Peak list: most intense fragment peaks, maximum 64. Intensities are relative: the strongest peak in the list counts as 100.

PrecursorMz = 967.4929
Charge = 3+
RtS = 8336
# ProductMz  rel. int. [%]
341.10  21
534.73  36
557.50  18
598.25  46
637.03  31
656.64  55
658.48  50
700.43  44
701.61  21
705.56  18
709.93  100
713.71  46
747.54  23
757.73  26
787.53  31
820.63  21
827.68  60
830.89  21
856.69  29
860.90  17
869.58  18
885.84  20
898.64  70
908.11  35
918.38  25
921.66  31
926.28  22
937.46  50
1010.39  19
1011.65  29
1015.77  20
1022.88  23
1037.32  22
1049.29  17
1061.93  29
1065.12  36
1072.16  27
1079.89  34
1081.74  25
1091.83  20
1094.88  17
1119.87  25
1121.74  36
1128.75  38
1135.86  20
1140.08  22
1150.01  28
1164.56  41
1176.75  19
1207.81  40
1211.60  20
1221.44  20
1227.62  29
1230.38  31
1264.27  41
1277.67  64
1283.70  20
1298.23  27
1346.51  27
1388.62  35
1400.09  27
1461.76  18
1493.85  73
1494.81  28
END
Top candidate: VSDAISAQYPVVDHEFDAVVVGAGGAGLR via the M+1 peak
ID confidence: 75%
Lower-ranked matches: VSDAISAQ(+0.98)YPVVDHEFDAVVVGAGGAGLR (prob. 10%)
Precursor neutral mass: 2899.457 Da (M+1 peak)
Ions assigned (best match):
658.48  y(8)
856.69  y(10)
918.38  b(9)-NH3
937.46  b(17)^2 or y(11)-H2O
1022.88  b(19)^2
1072.16  b(20)^2
1121.74  b(21)^2
1128.75  y(22)^2
1150.01  b(22)^2
1164.56  y(23)^2
1176.75  b(23)-H2O^2
1207.81  y(24)^2
1264.27  y(25)^2

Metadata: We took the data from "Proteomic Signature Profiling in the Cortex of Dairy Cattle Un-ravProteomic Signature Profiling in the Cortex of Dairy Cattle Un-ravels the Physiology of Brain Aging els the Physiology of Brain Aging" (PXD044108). The sample was sourced from Bos taurus. Experimental condition: material: brain cortex; health: healthy; treatment: aged (16-24 years). Digestion was done with trypsin. Recorded with CID fragmentation (instrument: LTQ Orbitrap). Fragments were measured at unit resolution, so match them within 0.5 m/z.